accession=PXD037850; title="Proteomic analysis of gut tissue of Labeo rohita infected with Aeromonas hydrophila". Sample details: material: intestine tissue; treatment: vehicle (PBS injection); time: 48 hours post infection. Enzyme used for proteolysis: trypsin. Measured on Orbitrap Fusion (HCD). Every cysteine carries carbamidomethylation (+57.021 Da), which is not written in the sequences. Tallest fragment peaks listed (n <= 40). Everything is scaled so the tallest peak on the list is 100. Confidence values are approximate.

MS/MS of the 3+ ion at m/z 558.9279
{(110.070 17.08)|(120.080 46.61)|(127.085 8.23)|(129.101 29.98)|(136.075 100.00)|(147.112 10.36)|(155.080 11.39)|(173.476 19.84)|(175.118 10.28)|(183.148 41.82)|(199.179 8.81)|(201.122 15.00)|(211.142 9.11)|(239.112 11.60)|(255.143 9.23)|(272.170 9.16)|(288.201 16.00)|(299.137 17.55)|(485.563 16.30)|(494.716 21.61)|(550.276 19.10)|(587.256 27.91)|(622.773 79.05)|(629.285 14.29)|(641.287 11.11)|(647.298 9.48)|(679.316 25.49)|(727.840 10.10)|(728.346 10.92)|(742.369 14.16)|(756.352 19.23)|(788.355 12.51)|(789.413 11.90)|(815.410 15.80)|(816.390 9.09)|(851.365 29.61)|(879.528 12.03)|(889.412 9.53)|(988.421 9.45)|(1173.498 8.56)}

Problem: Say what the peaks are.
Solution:
y1 +R: 175.12
y2 +P: 272.17
y4 +MF: 550.28
y7 +GED: 851.37
y8 +H: 988.42
y8(2+): 494.72
y11 +GGA: 1173.50
y11(2+): 587.26
y12(2+) +A: 622.77
y13(2+) +I: 679.32
y14(2+) +P: 727.84
y14(3+): 485.56
y15(2+) +G: 756.35
y2-NH3: 255.14
y5-H2O: 647.30
GP-CO internal: 127.09
GP internal: 155.08
PI-CO internal: 183.15
PI internal: 211.14
imm. H: 110.07
imm. F: 120.08
imm. Y: 136.08
y14(2+) iso1: 728.35

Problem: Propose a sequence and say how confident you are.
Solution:
1. YGPIAGGAHGEDMFPR	99%
Apparently also in the isolation window: KGEYYFFIDEHTK, 3+, precursor 559.60. Ions: y1 147.11, y5 629.29, b5 641.29, y6 742.37, b6 788.36